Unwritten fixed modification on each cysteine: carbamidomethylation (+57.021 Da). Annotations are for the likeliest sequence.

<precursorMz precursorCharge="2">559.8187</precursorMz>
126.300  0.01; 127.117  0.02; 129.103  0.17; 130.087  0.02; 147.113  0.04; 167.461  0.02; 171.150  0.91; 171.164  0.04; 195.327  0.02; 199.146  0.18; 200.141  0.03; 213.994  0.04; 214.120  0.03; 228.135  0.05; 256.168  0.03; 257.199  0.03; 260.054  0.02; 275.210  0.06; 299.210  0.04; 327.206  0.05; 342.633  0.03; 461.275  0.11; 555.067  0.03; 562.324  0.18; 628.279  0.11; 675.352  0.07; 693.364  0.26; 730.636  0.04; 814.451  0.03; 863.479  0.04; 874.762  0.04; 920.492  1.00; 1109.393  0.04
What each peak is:
y1 +K 147.113
y2 +K 275.210
y4 +GE 461.275
y5 +T 562.324
y6 +M 693.364
y8 +GI 863.479
y9 +G 920.492
b2 +VV 199.146
b3 +G 256.168
y1-H2O 129.103
y1-NH3 130.087
y2-H2O 257.199
y6-H2O 675.352
a2 171.150
int VGG 214.120
int GGI 228.135
int VGGI 327.206
Peptide call: VVGGIMTGEKK
Posterior probability: 0.99
Next best: nothing close
Elemental formula: C48H87N13O15S
Calculated monoisotopic mass: 1117.6165 Da
Order not fixed by the main ion series: G4-I5, G8-E9

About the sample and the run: The sample originates from Homo sapiens. The digestion used trypsin. MS2 fragmentation method: HCD.